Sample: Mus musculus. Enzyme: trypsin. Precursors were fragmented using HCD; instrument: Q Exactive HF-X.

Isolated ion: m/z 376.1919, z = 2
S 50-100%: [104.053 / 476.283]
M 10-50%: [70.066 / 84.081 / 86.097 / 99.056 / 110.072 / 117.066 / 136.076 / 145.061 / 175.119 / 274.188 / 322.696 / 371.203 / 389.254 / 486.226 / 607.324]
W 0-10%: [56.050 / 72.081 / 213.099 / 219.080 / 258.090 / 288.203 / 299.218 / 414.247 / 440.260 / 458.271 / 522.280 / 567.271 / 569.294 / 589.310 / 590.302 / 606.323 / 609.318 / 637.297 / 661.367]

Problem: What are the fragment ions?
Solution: 175.119 y1 +R | 288.203 y2 +L | 389.254 y3 +T | 476.283 y4 +S | 607.324 y5 +M | 145.061 b2 +GS | 458.271 y4-H2O | 589.310 y5-H2O | 590.302 y5-NH3 | 258.090 b3-H2O | 117.066 a2 | 219.080 internal-SM | 86.097 imm L/I | 104.053 imm M

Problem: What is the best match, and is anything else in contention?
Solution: GSMSTLR
Chance of being right: 99%

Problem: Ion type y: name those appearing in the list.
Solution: y1, y2, y3, y4 and y5.

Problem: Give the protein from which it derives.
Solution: Arginine-glutamic acid dipeptide repeats protein (Rere, Q80TZ9), residues 579 to 585.

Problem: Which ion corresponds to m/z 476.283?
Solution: m/z: 476.283 | Ion: y4 | Description: the last 4 residues (STLR), charge 1+